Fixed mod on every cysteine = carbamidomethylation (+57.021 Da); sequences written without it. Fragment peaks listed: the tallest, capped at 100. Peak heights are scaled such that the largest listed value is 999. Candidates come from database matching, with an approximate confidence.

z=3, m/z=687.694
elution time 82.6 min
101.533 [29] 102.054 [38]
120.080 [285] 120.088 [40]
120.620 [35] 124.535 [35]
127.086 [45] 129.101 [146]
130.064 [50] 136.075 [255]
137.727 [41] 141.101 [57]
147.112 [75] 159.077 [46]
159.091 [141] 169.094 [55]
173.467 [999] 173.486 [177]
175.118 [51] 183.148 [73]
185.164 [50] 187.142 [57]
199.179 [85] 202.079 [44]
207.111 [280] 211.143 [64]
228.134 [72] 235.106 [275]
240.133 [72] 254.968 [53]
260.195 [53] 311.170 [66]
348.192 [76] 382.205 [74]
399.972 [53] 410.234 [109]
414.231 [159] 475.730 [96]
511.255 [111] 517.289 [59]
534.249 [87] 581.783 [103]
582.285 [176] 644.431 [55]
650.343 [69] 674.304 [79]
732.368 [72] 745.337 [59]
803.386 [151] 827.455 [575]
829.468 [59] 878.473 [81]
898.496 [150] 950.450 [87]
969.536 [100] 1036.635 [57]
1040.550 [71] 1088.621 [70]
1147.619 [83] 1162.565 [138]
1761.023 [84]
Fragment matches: 827.46 y9; 120.08 imm F; 207.11 a2; 235.11 b2; 136.08 imm Y; 414.23 y9 2+; 803.39 b8; 898.50 y10; 129.10 y1-H2O; 969.54 y11; 950.45 b9; 534.25 b5; 348.19 b3; 147.11 y1; 382.21 int PAAAA; 732.37 b7; 240.13 int AAP; 1040.55 y12; 311.17 int AAAP; 517.29 y5; 102.05 imm E
Candidate peptides:
1. AYLADPTAFAAAAPAAAAAEVK (99%)
Modified residues: none
Bonds covered: 12 of 21
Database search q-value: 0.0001
From protein: 60S acidic ribosomal protein P0 (ROHU_005327, A0A498NCF3)
Location: 267-288
Observed mass: 2060.060 Da

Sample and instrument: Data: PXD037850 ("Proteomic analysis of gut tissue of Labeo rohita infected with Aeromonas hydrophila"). Taxonomy: Labeo rohita. The sample: material: intestine tissue; treatment: vehicle (PBS injection); time: 48 hours post infection. Digestion was done with trypsin. The peptide ions were fragmented by HCD; the mass spectrometer was Orbitrap Fusion.